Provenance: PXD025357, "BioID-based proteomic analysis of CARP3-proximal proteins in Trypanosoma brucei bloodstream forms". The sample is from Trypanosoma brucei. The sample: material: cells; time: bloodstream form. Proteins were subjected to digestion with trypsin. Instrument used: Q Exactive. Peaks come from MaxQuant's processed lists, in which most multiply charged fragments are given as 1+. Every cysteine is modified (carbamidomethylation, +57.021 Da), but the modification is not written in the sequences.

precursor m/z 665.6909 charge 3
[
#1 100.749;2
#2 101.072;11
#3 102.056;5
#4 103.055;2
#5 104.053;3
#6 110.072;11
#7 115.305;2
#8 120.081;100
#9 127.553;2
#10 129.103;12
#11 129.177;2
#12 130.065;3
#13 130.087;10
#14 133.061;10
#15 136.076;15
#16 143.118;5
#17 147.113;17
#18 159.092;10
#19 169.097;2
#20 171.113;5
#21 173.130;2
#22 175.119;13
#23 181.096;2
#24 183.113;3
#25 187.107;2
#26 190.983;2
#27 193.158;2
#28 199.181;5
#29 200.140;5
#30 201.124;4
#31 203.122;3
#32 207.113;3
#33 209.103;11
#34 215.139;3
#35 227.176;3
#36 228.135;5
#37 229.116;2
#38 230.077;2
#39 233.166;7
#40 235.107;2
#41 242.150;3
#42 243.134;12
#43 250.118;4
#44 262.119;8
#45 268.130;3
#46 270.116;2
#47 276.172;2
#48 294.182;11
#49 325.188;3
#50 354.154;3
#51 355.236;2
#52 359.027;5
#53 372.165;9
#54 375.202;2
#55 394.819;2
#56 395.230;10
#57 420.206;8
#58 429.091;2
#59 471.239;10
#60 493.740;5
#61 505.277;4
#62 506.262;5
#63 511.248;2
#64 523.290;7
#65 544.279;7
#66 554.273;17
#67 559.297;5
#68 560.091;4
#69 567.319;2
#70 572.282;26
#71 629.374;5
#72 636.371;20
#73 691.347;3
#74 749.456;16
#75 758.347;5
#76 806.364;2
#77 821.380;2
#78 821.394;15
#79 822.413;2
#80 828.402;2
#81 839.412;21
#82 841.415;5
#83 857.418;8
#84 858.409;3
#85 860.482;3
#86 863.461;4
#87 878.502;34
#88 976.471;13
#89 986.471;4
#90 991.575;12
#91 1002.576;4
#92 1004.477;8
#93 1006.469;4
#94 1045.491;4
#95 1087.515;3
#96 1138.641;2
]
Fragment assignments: y(1) +K = 147.113; y(2) +F = 294.182; y(3) +T = 395.230; y(4) +Q = 523.290; y(5) +L = 636.371; y(6) +L = 749.456; y(7) +E = 878.502; y(8) +L = 991.575; y(9) +F = 1138.641; b(2) +HA = 209.103; b(3) +Y = 372.165; b(4) +V = 471.239; b(5) +T = 572.282; b(8) +PTS = 857.418; b(9) +F = 1004.477; b(10)²⁺ +L = 559.297; y(1)-H2O = 129.103; y(1)-NH3 = 130.087; y(2)-H2O = 276.172; y(4)-H2O = 505.277; y(4)-NH3 = 506.262; y(7)-H2O = 860.482; b(3)-H2O = 354.154; b(5)-H2O = 554.273; b(8)-H2O = 839.412; b(8)-H2O²⁺ = 420.206; b(9)-H2O = 986.471; b(9)-H2O²⁺ = 493.740; int VT-CO = 173.130; int VT-H2O = 183.113; int LL-CO = 199.181; int VT = 201.124; int AY-CO = 207.113; int LE-CO = 215.139; int LL = 227.176; int AY = 235.107; int LQ = 242.150; int LE = 243.134; int LLQ = 355.236; Q immonium = 101.072; E immonium = 102.056; H immonium = 110.072; F immonium = 120.081; Y immonium = 136.076
Ranked matches:
1. HAYVTPTSFLELLQTFK (0.99)
Elemental formula: C95H143N21O26
Calculated monoisotopic mass: 1994.0513 Da
Precursor error: -0.2 ppm
Matched intensity: 70%
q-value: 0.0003
Precursor neutral mass: 1994.051 Da
Stretches of unproven order: H1-A2, P6-S8